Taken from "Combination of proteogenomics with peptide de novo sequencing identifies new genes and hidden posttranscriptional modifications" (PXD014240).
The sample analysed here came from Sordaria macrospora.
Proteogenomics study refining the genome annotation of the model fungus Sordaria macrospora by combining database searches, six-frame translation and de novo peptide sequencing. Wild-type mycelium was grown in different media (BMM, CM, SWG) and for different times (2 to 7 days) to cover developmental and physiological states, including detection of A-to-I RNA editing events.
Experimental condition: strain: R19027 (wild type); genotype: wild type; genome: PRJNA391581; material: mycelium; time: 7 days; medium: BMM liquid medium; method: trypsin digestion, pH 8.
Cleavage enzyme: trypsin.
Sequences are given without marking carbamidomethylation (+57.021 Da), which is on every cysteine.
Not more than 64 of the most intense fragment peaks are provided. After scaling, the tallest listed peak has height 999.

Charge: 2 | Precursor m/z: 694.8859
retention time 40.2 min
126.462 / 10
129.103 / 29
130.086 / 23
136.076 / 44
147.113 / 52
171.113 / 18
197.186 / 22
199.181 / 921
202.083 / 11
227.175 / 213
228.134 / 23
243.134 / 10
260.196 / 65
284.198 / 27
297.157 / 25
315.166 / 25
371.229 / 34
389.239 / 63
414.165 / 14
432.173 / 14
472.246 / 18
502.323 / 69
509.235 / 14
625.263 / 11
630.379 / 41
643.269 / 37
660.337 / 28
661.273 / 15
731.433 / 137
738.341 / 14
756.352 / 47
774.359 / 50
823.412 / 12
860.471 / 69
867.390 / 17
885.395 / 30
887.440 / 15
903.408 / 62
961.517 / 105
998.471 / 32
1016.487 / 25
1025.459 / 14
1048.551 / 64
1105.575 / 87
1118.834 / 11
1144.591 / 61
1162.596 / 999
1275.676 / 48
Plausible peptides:
1. IIGGSTETQIEIK, probability 0.99
Mods: none; Calculated mass: 1387.7559 Da; Precursor mass error: +1.0 ppm; Bonds covered: 12 of 12; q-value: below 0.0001; Protein match: xanthine dehydrogenase (SMACR_04084, A0A8S8ZLZ7); Measured neutral mass: 1387.757 Da; Order not shown by the fragments: none
Identified fragments:
147.113 → y1
260.196 → y2
389.239 → y3
502.323 → y4
630.379 → y5
731.433 → y6
860.471 → y7
961.517 → y8
1048.551 → y9
1105.575 → y10
1162.596 → y11
1275.676 → y12
227.175 → b2
284.198 → b3
887.440 → b9
129.103 → y1-H2O
130.086 → y1-NH3
371.229 → y3-H2O
1144.591 → y11-H2O
199.181 → a2
171.113 → int IG
202.083 → int GGS
228.134 → int IGG
243.134 → int IE
315.166 → int IGGS